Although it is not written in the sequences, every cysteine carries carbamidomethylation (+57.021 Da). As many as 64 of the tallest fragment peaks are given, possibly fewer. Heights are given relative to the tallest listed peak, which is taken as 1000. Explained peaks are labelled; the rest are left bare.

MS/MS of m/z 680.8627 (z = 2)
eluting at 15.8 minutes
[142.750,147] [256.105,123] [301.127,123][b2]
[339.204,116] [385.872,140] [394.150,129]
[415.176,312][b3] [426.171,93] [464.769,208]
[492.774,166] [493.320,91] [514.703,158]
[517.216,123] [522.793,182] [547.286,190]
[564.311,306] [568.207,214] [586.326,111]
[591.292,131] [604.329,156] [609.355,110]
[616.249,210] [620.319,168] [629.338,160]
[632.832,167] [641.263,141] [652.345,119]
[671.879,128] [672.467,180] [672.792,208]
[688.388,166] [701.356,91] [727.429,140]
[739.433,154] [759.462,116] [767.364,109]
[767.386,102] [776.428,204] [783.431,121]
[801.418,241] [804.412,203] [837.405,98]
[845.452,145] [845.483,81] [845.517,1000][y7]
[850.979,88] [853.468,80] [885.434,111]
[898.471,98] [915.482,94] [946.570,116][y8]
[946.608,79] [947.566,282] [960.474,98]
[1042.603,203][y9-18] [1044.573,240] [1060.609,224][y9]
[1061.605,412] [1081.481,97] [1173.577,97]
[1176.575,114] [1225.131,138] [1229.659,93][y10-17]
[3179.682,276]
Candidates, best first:
1. NWNTPLIFDLK (prob. 90%)
Mods: none; Elemental formula: C65H97N15O17; Calculated mass: 1359.7187 Da; Mass error: -5.8 ppm; Explained intensity: 19%; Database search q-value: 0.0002; Species: Mus musculus; Residues whose order the peaks leave open: N1-W2, P5-K11

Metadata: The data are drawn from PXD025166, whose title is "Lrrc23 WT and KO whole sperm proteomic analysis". Source species: Mus musculus. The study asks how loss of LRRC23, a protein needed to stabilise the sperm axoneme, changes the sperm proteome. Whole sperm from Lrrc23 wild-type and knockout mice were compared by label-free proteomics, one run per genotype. The sample: material: sperm; genotype: wild type; extract: urea lysate, trypsin digest. Digestion protease: trypsin. Instrument of acquisition: timsTOF Pro.